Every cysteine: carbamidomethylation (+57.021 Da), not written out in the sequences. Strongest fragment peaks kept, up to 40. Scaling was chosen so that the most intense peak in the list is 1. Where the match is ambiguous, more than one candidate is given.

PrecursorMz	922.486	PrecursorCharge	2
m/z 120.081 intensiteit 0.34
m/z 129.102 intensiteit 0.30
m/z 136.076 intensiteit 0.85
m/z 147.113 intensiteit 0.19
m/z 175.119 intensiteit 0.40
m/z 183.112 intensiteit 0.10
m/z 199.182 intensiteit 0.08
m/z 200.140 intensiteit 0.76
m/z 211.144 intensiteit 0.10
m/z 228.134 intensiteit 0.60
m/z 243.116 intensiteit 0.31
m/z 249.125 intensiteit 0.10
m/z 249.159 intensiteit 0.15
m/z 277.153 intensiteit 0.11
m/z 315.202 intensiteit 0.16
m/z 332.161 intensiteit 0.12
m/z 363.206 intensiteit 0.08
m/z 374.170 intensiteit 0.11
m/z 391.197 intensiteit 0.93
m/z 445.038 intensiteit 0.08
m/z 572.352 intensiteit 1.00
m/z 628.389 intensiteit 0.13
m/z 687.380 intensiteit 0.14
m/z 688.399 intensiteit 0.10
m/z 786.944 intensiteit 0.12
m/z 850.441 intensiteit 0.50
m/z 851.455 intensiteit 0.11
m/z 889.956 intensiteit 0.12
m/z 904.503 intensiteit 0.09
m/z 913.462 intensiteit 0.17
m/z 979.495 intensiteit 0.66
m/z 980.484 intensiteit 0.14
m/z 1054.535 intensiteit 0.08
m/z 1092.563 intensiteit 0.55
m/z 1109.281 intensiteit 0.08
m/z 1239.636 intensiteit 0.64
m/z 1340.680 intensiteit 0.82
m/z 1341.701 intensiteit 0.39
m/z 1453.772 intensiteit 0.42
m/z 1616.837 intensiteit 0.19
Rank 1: NLYLTFLEYDGNLLR, 0.99
Modified residues: none
Elemental formula: C86H130N20O25
Bond coverage: 10 of 14
Neutral mass: 1842.957 Da
Order not shown by the fragments: N1-L2, G11-L14
Fragment ions: 120.081 (imm. F), 136.076 (imm. Y), 175.119 (y1), 200.140 (a2), 228.134 (b2), 249.125 (int(TF)), 249.159 (int(LY-CO)), 277.153 (int(LY)), 363.206 (a3), 374.170 (b3-NH3), 391.197 (b3), 572.352 (y5), 687.380 (y6), 850.441 (y7), 979.495 (y8), 1092.563 (y9), 1239.636 (y10), 1340.680 (y11), 1453.772 (y12), 1616.837 (y13)

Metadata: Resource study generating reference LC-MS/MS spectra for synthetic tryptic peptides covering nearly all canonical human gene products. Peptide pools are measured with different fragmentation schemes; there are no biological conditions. Tandem mass spectra were obtained by HCD. Material: synthetic peptides.